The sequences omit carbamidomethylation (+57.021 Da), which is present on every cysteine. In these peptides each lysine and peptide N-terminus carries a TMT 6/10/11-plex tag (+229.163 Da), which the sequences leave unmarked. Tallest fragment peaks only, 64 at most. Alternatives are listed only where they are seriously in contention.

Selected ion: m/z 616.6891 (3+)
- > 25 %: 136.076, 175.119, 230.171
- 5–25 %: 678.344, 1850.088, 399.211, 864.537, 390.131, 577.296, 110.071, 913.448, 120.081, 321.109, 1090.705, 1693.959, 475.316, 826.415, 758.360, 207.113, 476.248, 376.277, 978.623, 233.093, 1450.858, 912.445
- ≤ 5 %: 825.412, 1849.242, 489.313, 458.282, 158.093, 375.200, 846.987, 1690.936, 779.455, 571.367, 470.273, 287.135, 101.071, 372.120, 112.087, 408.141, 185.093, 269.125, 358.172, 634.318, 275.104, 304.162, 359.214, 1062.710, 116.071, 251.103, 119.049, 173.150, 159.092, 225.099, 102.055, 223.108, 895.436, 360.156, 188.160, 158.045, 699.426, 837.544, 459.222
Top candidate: YKNILPFDHSR
Conf.: very strong
PTMs: only the fixed ones
Precursor mass error: -0.3 ppm
Backbone bonds with an ion: 5 of 10
Source protein: Tyrosine-protein phosphatase non-receptor type 6 (PTPN6, P29350)
Location: 276-286
Residues whose order the peaks leave open: Y1-N3, P6-D8, H9-S10
Explained peaks: imm Y 136.08, y1 175.12, cleaved tag 230.17, y3 399.21, b3 864.54, imm H 110.07, imm F 120.08, b5 1090.71, y6 758.36, b4 2+ 489.31, y1-NH3 158.09, imm R-NH3 112.09, a5 1062.71, internal-HS 225.10, internal-PFD 360.16

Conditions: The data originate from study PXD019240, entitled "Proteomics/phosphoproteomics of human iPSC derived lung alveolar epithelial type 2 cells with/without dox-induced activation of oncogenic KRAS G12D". Sample from Homo sapiens. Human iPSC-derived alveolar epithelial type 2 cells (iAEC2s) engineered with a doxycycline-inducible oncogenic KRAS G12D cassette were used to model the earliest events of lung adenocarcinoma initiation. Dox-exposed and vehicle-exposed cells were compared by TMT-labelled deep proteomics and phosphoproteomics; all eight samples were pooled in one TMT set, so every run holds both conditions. Sample conditions: strain: iPSC line with NKX2-1 GFP and SFTPC tdTomato reporters; material: iPSC-derived alveolar epithelial type 2 cells; genotype: doxycycline-inducible KRAS G12D in AAVS1; extract: whole proteome; tmt mix: doxycycline vs vehicle. enzyme=trypsin. The data come from Q Exactive HF-X. Multiply charged fragments may be listed at their singly charged m/z, since the data were charge-deconvoluted.